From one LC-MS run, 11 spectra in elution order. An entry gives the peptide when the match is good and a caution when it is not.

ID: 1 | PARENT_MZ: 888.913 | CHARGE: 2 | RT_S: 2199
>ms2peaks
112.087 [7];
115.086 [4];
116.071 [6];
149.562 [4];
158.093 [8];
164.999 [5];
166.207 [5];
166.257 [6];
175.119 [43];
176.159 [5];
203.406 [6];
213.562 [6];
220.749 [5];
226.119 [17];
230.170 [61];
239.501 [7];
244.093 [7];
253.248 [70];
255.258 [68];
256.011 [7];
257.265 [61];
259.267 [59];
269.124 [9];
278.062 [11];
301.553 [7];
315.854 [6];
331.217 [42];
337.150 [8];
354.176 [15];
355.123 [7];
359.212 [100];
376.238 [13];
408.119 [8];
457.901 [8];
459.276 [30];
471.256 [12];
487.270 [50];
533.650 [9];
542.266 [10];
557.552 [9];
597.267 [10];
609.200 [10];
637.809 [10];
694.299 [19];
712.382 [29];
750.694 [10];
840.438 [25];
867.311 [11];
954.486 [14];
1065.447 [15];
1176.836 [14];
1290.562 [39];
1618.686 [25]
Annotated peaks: b1 359.212, tag ion 230.170, b2 487.270, y1 175.119, a1 331.217, y10 1290.562, a2 459.276, b4 712.382, b5 840.438, y5 694.299, internal-QP 226.119, internal-QPQ 354.176, y8 1065.447, b6 954.486, internal-C[+45.9877]Q 278.062, y1-NH3 158.093, Imm-R-NH3 112.087, internal-NE 244.093
Peptide call: [+229.1629]-EQPQQNEC[+45.9877]QLER [good, 90%]
Precursor neutral mass: 1775.811 Da

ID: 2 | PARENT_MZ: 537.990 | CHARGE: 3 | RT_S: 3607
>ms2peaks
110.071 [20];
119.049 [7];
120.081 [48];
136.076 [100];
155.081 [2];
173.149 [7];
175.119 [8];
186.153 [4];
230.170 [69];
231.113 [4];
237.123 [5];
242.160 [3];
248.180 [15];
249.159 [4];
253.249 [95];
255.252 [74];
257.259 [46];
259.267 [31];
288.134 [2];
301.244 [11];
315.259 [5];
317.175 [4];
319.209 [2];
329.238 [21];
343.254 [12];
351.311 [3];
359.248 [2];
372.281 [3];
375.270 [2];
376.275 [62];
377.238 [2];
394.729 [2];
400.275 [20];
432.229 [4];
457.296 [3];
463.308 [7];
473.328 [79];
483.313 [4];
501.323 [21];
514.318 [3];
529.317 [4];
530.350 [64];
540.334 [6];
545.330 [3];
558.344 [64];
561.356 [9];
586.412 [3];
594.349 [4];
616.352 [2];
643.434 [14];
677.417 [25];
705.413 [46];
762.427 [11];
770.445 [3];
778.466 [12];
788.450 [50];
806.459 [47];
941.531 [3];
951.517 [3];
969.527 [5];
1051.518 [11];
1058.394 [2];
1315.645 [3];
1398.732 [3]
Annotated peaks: Imm-Y 136.076, y2 473.328, tag ion 230.170, y3 530.350, b4 558.344, y1 376.275, b6-H2O 788.450, Imm-F 120.081, b6 806.459, b5 705.413, a5 677.417, b1 329.238, b3 501.323, b2 400.275, y4 643.434, a6 778.466, a1 301.244, b4-H2O 540.334, b7 969.527, b3-H2O 483.313, a7 941.531, a2 372.281, b7-H2O 951.517, y1-NH3 359.248, internal-GP 155.081
Peptide call: (+229.16)-VATGFTYLGPK(+229.16) [firm, 99%]
Intensity explained: 64%; Backbone bonds with an ion: 10 of 10; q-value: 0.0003; Precursor neutral mass: 1610.948 Da

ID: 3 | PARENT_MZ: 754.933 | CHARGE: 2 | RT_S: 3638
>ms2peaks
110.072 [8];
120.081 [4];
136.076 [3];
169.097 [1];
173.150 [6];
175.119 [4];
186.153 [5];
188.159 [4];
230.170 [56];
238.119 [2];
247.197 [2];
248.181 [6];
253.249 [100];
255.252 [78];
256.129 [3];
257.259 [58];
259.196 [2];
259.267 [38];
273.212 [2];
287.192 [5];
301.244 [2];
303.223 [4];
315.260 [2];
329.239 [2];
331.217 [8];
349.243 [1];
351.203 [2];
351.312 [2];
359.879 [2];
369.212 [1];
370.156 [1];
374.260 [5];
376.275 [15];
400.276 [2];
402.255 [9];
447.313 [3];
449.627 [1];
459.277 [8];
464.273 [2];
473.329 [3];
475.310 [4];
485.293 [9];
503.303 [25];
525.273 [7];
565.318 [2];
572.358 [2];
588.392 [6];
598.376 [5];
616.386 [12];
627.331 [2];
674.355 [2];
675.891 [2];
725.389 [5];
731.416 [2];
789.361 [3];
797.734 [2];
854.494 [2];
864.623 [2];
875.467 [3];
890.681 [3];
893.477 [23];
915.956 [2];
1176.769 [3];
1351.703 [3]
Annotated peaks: tag ion 230.170, b3 503.303, y6 893.477, y1 376.275, b4 616.386, b3-H2O 485.293, b2 402.255, b1 331.217, y2 525.273, a4 588.392, a2 374.260, b4-H2O 598.376, y4 725.389, a1 303.223, a3 475.310, internal-PAS 256.129, y6-H2O 875.467, internal-PAS-H2O 238.119, internal-IPAS 369.212
Peptide call: [+229.1629]-TATIPASLC[+45.9877]K[+229.1629] [good, 90%]
Precursor neutral mass: 1507.851 Da

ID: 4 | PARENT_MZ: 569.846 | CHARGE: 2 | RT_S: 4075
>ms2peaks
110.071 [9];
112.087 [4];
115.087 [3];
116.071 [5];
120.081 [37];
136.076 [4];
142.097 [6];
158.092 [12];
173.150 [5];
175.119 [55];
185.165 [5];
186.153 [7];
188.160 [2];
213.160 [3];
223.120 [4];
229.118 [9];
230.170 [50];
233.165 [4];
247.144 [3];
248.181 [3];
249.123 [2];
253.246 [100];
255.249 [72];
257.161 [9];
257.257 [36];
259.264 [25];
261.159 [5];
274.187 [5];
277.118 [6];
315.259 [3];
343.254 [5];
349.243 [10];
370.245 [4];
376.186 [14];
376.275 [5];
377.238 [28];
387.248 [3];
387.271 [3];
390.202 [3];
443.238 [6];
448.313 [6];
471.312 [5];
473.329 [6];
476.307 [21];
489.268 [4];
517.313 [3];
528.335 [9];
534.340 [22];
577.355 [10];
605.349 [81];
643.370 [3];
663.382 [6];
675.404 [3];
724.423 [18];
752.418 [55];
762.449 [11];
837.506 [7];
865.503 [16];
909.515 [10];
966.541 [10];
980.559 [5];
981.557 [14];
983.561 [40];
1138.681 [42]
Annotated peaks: b3 605.349, b4 752.418, y1 175.119, tag ion 230.170, precursor 1138.681, Imm-F 120.081, b1 377.238, y4 534.340, b2 476.307, a4 724.423, b5 865.503, internal-VEF 376.186, y1-NH3 158.092, y6 762.449, a1 349.243, a3 577.355, internal-VE 229.118, y2-NH3 257.161, a5 837.506, internal-EF 277.118, a2 448.313, y5 663.382, internal-LV-CO 185.165, y2 274.187, internal-FL 261.159, y3-NH3 370.245, internal-FL-CO 233.165, internal-VEFL 489.268, Imm-R-NH3 112.087, internal-LV 213.160, internal-EFL 390.202, y3 387.271, y4-NH3 517.313, internal-EF-CO 249.123
Peptide call: (+229.16)-FVEFLVR [firm, 99%]
Intensity explained: 58%; Backbone bonds with an ion: 6 of 6; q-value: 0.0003; Precursor neutral mass: 1137.677 Da

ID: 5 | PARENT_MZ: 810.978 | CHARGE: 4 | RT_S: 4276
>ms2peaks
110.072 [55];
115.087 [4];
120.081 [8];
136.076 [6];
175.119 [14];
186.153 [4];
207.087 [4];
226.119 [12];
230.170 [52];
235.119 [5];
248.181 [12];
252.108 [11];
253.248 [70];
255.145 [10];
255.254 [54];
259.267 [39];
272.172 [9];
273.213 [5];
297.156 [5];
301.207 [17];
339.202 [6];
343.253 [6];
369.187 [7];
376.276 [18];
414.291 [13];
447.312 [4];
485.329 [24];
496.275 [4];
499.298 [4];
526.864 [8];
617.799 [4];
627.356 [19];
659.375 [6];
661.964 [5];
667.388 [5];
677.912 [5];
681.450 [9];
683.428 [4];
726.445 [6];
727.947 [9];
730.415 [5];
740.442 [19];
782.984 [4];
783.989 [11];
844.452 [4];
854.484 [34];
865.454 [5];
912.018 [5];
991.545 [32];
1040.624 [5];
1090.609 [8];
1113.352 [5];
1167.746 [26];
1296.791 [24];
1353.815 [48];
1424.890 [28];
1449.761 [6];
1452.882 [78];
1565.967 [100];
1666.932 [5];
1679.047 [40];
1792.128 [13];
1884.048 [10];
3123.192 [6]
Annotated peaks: b11 1565.967, b10 1452.882, Imm-H 110.072, tag ion 230.170, b9 1353.815, b12 1679.047, y8 854.484, y9 991.545, a10 1424.890, b7 1167.746, b3 485.329, b8 1296.791, y6 627.356, y7 740.442, b1 301.207, y1 175.119, b2 414.291, b13 1792.128, internal-HN 252.108, y2-NH3 255.145, y2 272.172, b6++ 526.864, y10 1090.609, y3-NH3 369.187, y15 1449.761, b17++ 1040.624, a1 273.213, y9++ 496.275, y4 499.298, internal-PLK(+229.16)D 683.428
Peptide call: (+229.16)-ALAPLK(+229.16)DEGVLIIGSGSAVHNLGAINPR [firm, 99%]
Intensity explained: 66%; Backbone bonds with an ion: 20 of 27; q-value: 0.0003; Precursor neutral mass: 3239.883 Da

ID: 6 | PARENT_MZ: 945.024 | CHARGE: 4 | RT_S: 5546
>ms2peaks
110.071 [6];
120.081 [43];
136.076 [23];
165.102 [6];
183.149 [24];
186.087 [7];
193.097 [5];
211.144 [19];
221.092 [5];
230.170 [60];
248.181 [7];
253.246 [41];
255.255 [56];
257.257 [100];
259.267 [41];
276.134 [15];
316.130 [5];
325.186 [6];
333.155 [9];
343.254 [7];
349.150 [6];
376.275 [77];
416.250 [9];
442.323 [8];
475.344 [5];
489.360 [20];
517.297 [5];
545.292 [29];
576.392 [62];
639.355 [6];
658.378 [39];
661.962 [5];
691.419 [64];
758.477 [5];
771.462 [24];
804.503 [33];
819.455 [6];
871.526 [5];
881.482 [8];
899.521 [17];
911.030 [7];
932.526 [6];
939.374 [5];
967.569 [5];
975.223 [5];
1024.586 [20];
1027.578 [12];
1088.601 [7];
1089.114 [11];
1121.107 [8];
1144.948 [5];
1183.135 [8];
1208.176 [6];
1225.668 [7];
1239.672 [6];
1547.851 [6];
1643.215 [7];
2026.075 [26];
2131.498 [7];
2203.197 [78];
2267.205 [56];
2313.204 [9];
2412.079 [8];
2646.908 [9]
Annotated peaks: y1 376.275, y4 691.419, y3 576.392, tag ion 230.170, Imm-F 120.081, b3 658.378, y5 804.503, b2 545.292, b15 2026.075, internal-PI-CO 183.149, b4 771.462, Imm-Y 136.076, y7 1024.586, y2 489.360, internal-PI 211.144, b5 899.521, internal-FQ 276.134, b6 1027.578, b1 416.250, internal-FQG 333.155, b18++ 1183.135, internal-QG 186.087, internal-PIN 325.186, internal-QGY 349.150, b19++ 1239.672, a5 871.526, internal-GY-CO 193.097, y6 967.569, internal-GY 221.092, a2 517.297
Peptide call: (+229.16)-WELLQQM(+15.99)NVGTRPINLEPIFQGYIDSLK(+229.16) [good, 90%]
Intensity explained: 55%; Backbone bonds with an ion: 16 of 27; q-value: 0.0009; Precursor neutral mass: 3776.067 Da

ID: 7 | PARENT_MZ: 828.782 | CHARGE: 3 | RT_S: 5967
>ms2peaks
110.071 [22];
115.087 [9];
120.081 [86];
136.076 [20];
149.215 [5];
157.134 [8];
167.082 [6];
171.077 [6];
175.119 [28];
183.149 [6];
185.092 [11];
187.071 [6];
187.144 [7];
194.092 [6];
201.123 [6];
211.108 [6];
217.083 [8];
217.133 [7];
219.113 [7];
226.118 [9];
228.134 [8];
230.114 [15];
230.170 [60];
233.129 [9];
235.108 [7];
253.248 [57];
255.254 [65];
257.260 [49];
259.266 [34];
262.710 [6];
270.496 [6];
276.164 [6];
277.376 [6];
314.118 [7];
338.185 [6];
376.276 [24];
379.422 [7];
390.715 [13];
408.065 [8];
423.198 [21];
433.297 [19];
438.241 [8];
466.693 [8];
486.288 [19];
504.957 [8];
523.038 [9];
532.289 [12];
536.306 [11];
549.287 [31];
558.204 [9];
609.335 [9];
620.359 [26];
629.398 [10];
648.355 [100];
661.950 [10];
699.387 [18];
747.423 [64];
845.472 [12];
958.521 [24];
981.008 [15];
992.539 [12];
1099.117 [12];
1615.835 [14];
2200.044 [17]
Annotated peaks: b4 648.355, Imm-F 120.081, b5 747.423, tag ion 230.170, b3 549.287, y1 175.119, a4 620.359, b7-H2O 958.521, y8 992.539, y7 845.472, y5 629.398
Peptide call: (+229.16)-FDGVVQTLAFANFSEELIVR [good, 90%]
Intensity explained: 39%; Backbone bonds with an ion: 7 of 19; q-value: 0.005; Precursor neutral mass: 2483.324 Da

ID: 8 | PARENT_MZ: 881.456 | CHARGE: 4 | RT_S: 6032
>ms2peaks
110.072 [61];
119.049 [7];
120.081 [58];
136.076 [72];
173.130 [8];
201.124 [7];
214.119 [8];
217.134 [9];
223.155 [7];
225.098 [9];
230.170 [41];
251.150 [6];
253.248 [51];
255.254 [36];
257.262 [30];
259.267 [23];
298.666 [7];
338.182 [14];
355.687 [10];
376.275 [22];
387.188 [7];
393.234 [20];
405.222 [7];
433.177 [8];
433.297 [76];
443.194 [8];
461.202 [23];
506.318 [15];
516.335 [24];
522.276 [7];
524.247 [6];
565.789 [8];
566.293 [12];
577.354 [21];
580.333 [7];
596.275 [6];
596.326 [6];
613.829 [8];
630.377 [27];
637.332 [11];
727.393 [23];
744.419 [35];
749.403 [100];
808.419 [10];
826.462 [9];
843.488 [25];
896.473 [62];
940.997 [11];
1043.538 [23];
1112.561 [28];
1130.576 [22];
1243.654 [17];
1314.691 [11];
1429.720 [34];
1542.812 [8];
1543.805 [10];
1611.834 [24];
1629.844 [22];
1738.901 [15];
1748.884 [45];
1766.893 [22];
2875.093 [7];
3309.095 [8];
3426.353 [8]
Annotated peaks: b5 749.403, y2 433.297, Imm-Y 136.076, b6 896.473, Imm-H 110.072, Imm-F 120.081, b14-H2O 1748.884, tag ion 230.170, y5-CH4SO 744.419, b11 1429.720, b8-H2O 1112.561, y4-CH4SO 630.377, y6-CH4SO 843.488, y3-CH4SO 516.335, b13-H2O 1611.834, b7 1043.538, internal-PFTD 461.202, y1 376.275, b8 1130.576, b13 1629.844, b14 1766.893, b3 577.354, b1 393.234, b9 1243.654, b2 506.318, y13-H2O 1738.901, internal-LSH 338.182, b10 1314.691, y5 808.419, b12 isotope 1543.805, internal-SH 225.098, b12 1542.812, internal-VN 214.119, internal-SL-CO 173.130, internal-HL-CO 223.155, internal-SL 201.124, internal-SLAD 387.188, y3 580.333, internal-HL 251.150
Peptide call: (+229.16)-YLAGDFFSLADLSHLPFTDYIVNNM(+15.99)GK(+229.16) [firm, 99%]
Intensity explained: 76%; Backbone bonds with an ion: 17 of 26; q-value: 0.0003; Precursor neutral mass: 3521.795 Da

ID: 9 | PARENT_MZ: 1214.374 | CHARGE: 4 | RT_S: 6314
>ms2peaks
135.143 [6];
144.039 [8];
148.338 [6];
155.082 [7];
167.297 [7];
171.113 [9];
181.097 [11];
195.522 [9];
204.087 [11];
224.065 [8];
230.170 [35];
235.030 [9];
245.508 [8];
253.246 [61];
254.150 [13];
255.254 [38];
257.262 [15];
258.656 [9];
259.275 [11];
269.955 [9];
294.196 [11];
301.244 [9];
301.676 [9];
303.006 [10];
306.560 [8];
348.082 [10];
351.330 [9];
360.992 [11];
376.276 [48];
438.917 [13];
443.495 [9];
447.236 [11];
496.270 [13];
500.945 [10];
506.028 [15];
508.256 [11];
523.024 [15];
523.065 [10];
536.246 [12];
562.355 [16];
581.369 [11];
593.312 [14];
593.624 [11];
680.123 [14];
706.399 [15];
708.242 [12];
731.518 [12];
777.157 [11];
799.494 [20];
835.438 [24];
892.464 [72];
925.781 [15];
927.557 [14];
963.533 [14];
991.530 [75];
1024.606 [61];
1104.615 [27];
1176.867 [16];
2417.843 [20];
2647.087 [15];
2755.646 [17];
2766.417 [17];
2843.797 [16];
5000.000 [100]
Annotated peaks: b7 991.530, b6 892.464, y7 1024.606, y1 376.276, tag ion 230.170, b8 1104.615, b5 835.438, y4 799.494, b4 706.399, a7 963.533, b3 593.312, y6 927.557
Peptide call: (+229.16)-DTFLEGVLASLPTLGAGESAFNIHFEWDHEM(+15.99)GIPGAFYIK(+229.16) [good, 90%]
Intensity explained: 36%; Backbone bonds with an ion: 10 of 39; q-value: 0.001; Precursor neutral mass: 4853.467 Da

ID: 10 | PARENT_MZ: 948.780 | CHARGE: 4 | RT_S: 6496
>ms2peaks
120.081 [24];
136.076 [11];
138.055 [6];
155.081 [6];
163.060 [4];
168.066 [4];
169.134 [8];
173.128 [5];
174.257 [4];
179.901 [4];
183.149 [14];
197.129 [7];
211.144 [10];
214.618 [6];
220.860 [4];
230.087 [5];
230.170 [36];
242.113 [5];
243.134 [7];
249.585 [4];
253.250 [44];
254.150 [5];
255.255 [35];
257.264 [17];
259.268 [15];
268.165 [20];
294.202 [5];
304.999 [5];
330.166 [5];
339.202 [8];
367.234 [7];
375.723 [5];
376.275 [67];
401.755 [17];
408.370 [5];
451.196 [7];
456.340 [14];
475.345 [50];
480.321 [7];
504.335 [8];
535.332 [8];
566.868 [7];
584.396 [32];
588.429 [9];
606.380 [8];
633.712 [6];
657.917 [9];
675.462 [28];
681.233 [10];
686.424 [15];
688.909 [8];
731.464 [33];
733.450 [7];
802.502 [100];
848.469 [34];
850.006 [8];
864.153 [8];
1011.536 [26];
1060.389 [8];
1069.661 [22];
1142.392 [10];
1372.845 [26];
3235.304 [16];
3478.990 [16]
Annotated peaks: b5 802.502, y1 376.275, y2 475.345, tag ion 230.170, b4 731.464, b3 584.396, y4 675.462, Imm-F 120.081, b8 1069.661, internal-PIG 268.165, b2 456.340, y3 588.429, internal-APIG 339.202, internal-PIGLV 480.321, internal-SLE 330.166
Peptide call: (+229.16)-LIQFAPIGLVNMLNSGGAVQSLEFDDSASLVK(+229.16) [good, 90%]
Intensity explained: 47%; Backbone bonds with an ion: 9 of 31; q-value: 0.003; Precursor neutral mass: 3791.091 Da

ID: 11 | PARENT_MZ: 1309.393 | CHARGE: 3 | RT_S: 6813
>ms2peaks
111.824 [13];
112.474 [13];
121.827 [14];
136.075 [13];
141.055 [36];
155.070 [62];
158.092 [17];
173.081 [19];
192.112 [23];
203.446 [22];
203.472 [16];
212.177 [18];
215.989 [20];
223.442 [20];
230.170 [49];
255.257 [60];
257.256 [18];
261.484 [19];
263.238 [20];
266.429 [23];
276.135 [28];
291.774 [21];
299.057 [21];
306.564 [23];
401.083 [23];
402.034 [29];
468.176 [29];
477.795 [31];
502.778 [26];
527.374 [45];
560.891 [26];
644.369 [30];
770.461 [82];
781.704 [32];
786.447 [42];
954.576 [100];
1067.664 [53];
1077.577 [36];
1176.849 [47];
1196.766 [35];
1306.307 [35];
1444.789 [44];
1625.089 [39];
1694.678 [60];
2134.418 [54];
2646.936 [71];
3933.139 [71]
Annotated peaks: b7 954.576, b5 770.461, b8 1067.664, tag ion 230.170, b3 527.374, y7 786.447, y1-NH3 158.092
Peptide call: (+229.16)-ALLQDIAILTGAEFQASDLGLLVENTTIEQLGLAR [tentative, 60%]
Precursor neutral mass: 3925.157 Da

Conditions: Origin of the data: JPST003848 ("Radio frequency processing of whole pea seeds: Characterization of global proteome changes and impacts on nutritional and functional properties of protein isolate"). The sample under study is from Lathyrus oleraceus subsp. oleraceus. Conditions of this sample: material: seed protein isolate. Digest: trypsin. The experiment used Q Exactive as its mass spectrometer.